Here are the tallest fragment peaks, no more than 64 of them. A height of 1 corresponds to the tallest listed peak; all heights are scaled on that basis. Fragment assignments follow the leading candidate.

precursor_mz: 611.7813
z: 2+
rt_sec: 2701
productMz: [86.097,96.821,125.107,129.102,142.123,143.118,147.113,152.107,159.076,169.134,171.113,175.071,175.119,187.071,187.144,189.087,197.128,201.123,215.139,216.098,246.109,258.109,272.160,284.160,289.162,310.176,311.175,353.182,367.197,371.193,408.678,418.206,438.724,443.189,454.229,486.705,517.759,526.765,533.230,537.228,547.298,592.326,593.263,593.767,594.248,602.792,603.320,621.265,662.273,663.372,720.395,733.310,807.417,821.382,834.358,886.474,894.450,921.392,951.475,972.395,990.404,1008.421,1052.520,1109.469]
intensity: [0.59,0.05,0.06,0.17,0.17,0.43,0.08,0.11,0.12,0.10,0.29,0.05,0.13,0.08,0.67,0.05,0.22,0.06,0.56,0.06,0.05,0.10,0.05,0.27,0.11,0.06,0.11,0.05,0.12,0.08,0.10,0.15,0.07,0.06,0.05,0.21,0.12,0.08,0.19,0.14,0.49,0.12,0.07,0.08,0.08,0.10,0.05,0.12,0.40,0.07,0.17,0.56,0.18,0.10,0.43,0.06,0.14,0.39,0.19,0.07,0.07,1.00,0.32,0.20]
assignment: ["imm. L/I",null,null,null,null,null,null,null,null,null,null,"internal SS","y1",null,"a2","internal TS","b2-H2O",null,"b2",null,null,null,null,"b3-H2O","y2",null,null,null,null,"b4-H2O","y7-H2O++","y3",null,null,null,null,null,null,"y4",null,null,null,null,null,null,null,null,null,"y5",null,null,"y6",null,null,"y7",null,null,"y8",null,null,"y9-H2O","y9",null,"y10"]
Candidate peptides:
1. LTSSTAEDENR, confident, 99%
Mods: none | Chemical formula: C47H79N15O23 | Theoretical neutral mass: 1221.5473 Da | Mass error: +0.6 ppm | Share of listed intensity explained: 53% | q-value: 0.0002 | Neutral mass: 1221.548 Da | Order not shown by the fragments: none

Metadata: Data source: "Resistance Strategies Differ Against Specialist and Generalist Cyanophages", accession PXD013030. Conditions of this sample: organism: Synechococcus; treatment: uninfected. Peptides were produced with trypsin as the protease. Instrument and fragmentation method: Q Exactive, HCD.